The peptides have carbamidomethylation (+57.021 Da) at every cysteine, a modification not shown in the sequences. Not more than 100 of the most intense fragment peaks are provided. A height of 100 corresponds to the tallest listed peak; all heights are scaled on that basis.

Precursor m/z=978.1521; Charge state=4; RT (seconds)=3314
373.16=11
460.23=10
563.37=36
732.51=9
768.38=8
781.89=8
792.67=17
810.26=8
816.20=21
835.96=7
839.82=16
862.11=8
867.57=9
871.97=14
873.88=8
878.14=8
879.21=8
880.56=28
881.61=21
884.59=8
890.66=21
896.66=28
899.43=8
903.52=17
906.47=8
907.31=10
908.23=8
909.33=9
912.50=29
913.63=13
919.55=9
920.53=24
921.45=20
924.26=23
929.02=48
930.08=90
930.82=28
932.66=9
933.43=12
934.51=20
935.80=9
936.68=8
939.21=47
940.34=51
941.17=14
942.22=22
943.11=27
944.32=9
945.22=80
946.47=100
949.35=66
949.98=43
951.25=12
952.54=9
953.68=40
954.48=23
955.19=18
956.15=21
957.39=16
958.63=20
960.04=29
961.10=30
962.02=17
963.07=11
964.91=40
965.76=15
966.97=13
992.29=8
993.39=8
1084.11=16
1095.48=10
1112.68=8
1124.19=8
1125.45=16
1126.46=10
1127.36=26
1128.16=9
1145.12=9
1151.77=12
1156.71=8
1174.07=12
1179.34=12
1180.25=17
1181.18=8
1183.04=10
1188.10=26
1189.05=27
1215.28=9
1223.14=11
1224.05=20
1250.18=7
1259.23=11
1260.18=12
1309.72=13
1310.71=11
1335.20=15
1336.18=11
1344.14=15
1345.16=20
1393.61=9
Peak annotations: y3+ 373.16, y4+ 460.23, y11+ 1125.45, y11++ 563.37, y13+ 1393.61, b20++ 1124.19, b22++ 1188.10, b24++ 1259.23, b25++ 1309.72, b9-H2O+ 940.34, b24-H2O++ 1250.18, b26-H3PO4++ 1344.14, y27+++ or y19++ 961.10, parent-H3PO4++++ 953.68, b9-H2O+ M+1 941.17, y11+ M+1 1126.46
Proposed peptides:
  EAQGQEGEEAEEGEEKEEEEGAAATS[+79.9663]PPAEEAASPEK - 85%
  EAQGQEGEEAEEGEEKEEEEGAAAT[+79.9663]SPPAEEAASPEK - 5%
Positional isomers that this scan does not fully resolve.
PTMs: phosphorylation on S26 | Elemental formula: C154H238N41O76P | Monoisotopic mass: 3908.5757 Da | Precursor mass error: +0.9 ppm | Intensity explained: 16% | Organism: Mus musculus | Precursor neutral mass: 3908.579 Da | Order not fixed by the main ion series: E1-E20, G21-A22, P27-A33, P35-K37

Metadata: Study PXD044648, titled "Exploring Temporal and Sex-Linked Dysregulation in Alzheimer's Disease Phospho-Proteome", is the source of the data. The sample originates from Mus musculus. Recorded for this sample: material: hippocampus; time: 9 months of age; extract: TiO2-enriched phosphopeptides. Proteolysis: trypsin. Instrument and fragmentation method: LTQ Orbitrap Elite, CID. The fragment scans are low resolution (about ±0.5 m/z).